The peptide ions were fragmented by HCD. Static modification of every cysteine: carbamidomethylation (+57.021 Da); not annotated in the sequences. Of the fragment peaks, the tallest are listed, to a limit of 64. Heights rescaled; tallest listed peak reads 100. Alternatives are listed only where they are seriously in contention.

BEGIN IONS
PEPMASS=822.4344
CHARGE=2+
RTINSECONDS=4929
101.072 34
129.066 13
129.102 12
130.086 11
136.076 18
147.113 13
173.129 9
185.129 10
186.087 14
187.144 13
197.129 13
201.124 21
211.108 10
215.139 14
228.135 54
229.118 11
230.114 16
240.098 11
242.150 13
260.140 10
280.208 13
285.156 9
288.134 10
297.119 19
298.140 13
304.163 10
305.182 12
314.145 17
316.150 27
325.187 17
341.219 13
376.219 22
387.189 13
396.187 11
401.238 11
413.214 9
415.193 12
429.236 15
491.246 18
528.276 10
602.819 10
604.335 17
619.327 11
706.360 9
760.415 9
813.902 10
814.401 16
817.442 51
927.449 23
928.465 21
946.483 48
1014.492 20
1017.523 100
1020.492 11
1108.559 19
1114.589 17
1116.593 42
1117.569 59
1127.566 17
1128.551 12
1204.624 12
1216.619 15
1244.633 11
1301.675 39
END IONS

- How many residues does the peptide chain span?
  A total of 17 residues.

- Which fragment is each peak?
  101.07	imm(Q)
129.10	y1-H2O
130.09	y1-NH3
147.11	y1
186.09	int(QG)
187.14	a2
197.13	b2-H2O
201.12	y2-NH3
215.14	b2
228.14	int(QV)
229.12	int(LD)
230.11	int(TQ)
285.16	int(GQV)
305.18	y3
314.15	int(QGQ)
325.19	b3-H2O
376.22	y4
387.19	int(LDAS)
413.21	int(QGQV)
415.19	int(TQGQ)
491.25	y5
528.28	b5
604.34	y6
706.36	y15-H2O 2+
760.42	y8
817.44	y9
928.47	y10-H2O
946.48	y10
1017.52	y11
1116.59	y12
1301.68	y14

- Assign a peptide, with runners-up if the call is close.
  ITQGQVAEGGVLDASAK, 99%

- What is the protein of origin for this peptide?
  Protein 4.1 (EPB41, P11171), residues 564 to 580.

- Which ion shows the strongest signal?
  The peak at m/z 1017.523 belongs to y11, i.e. the last 11 residues (AEGGVLDASAK), charge 1+.